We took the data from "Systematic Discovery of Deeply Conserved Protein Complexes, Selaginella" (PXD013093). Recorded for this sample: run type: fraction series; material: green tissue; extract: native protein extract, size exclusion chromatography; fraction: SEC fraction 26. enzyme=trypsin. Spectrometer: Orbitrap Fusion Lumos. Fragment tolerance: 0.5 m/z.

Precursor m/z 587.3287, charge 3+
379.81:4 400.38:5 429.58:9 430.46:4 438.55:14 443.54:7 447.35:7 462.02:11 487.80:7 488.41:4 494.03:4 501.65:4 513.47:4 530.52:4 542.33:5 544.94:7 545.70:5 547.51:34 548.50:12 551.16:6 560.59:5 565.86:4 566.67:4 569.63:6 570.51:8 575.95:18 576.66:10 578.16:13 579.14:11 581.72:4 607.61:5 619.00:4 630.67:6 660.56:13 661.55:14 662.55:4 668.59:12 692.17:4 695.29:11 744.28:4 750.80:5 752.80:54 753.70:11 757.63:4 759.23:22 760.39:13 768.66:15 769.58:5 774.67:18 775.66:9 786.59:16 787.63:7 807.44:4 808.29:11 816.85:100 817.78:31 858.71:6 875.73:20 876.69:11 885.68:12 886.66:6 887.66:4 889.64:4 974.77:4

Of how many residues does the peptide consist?
15 residues.

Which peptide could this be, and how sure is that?
KKDEEGVVTNLFRPK (prob. 0.99)

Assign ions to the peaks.
y3+ at 400.38, y7-H2O++ at 429.58, y7++ at 438.55, b8++ at 443.54, b9++ at 494.03, y4-NH3+ at 530.52, y4+ at 547.51, y4+ M+1 at 548.50, b11++ at 607.61, y5+ at 660.56, y12++ at 695.29, y13++ at 752.80, y6-NH3+ at 757.63, b13++ at 759.23, y6+ at 774.67, y6+ M+1 at 775.66, b7+ at 786.59, b7+ M+1 at 787.63, y14++ at 816.85, y7+ at 875.73, y7+ M+1 at 876.69, b8+ at 885.68, b8+ M+1 at 886.66, y8+ at 974.77